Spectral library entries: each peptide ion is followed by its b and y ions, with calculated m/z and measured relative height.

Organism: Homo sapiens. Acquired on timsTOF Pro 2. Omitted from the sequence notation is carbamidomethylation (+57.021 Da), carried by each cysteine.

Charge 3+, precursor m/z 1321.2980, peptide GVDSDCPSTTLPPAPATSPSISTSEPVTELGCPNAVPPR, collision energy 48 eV
  369.224 , 999 <y3>
  731.266 , 542 <b7>
  750.426 , 999 <y7>
  910.456 , 752 <y8>
  1020.394 , 900 <b10>
  1056.026 , 938 <y20²⁺>
  1133.478 , 728 <b11>
  1310.652 , 999 <y12>
  1415.208 , 432 <y28²⁺>
  1667.758 , 395 <b17>

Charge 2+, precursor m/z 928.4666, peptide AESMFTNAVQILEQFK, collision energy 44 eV
  288.119 , 47 <b3>
  294.181 , 620 <y2>
  664.366 , 999 <y5>
  777.451 , 74 <y6>
  1079.483 , 788 <b10>
  1192.567 , 991 <b11>
  1562.752 , 152 <b14>

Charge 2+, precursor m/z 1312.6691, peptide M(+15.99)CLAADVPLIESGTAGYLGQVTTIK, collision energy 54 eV
  308.073 , 710 <b2>
  492.194 , 745 <b4>
  563.232 , 999 <b5>
  678.259 , 482 <b6>
  746.441 , 526 <y7>
  777.327 , 421 <b7>
  859.525 , 543 <y8>
  1100.548 , 430 <b10>